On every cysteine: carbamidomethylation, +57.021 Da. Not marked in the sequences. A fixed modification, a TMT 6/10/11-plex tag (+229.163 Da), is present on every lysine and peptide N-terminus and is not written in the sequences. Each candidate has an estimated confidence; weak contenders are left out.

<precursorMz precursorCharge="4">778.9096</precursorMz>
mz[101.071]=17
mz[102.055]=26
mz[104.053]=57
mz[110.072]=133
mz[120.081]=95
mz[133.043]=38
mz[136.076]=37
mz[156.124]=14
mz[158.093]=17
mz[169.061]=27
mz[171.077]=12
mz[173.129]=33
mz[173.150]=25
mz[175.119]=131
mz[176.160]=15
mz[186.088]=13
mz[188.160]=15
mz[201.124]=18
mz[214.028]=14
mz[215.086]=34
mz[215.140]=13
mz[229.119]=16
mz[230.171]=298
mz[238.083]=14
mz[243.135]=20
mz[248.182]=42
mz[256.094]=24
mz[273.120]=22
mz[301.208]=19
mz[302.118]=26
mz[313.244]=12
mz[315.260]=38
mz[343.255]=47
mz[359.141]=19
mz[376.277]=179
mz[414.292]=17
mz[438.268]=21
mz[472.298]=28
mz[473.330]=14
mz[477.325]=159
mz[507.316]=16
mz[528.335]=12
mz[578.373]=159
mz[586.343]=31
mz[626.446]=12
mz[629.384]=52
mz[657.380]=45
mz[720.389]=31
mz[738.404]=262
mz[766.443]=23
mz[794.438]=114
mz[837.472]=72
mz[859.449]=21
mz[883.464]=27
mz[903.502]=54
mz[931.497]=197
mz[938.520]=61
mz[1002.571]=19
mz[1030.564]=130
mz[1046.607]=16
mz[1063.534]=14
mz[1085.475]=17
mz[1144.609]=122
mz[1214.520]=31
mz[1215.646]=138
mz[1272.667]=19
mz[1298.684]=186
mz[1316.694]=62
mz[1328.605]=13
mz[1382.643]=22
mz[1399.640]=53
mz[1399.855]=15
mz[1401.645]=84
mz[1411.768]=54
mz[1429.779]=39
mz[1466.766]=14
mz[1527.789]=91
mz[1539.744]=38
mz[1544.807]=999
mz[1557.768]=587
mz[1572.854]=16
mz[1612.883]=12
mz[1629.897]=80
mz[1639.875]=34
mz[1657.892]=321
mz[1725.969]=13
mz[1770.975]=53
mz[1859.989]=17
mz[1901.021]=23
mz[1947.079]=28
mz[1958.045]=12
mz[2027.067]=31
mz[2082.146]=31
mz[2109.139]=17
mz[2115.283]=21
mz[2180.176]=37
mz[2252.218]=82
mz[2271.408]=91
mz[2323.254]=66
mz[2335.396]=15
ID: ALNEHHVNATLDLIEGSMTVCTTK
Certainty: 99%
Monoisotopic mass: 3111.6099 Da | Explained intensity: 66% | Bonds covered: 20 of 23 | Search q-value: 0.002 | Protein match: KRR1 small subunit processome component homolog (KRR1, Q13601) | Protein's organism: Homo sapiens | Observed mass: 3111.609 Da | Order not fixed by the main ion series: E15-M18
What each peak is: 1544.807 [b12] | 1657.892 [b13] | 230.171 [whole tag] | 738.404 [y4] | 931.497 [b6] | 1298.684 [b10-H2O] | 376.277 [y1] | 578.373 [y3] | 477.325 [y2] | 1215.646 [b9] | 110.072 [imm H] | 1030.564 [b7] | 1144.609 [b8] | 794.438 [b5] | 1527.789 [b12-NH3] | 1629.897 [a13] | 837.472 [y5] | 1316.694 [b10] | 938.520 [y6] | 104.053 [imm M] | 1411.768 [b11-H2O] | 903.502 [a6] | 1770.975 [b14] | 629.384 [a4] | 657.380 [b4] | 1429.779 [b11] | 133.043 [imm C(cam)] | 1639.875 [b13-H2O] | 173.129 [int(TV-CO)] | 720.389 [y4-H2O] | 102.055 [imm E] | 766.443 [a5] | 243.135 [int(IE)] | 301.208 [b1] | 1002.571 [a7] | 201.124 [int(TV)] | 414.292 [b2] | 158.093 [int(NA-CO)] | 229.119 [int(LD)] | 215.140 [int(TL)] | 186.088 [int(NA)] | 528.335 [b3]

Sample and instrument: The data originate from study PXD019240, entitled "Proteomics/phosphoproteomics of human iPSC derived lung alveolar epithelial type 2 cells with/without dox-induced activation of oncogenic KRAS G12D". Species sampled: Homo sapiens. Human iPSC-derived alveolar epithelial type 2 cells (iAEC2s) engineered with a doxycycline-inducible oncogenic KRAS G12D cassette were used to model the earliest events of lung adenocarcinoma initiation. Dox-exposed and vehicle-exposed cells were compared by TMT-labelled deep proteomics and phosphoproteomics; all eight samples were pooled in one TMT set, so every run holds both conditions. Recorded for this sample: strain: iPSC line with NKX2-1 GFP and SFTPC tdTomato reporters; material: iPSC-derived alveolar epithelial type 2 cells; genotype: doxycycline-inducible KRAS G12D in AAVS1; extract: whole proteome; tmt mix: doxycycline vs vehicle. The proteins underwent trypsin digestion. Tandem mass spectra were obtained on Q Exactive HF-X. Charge deconvolution was applied to those fragments whose charge was readable.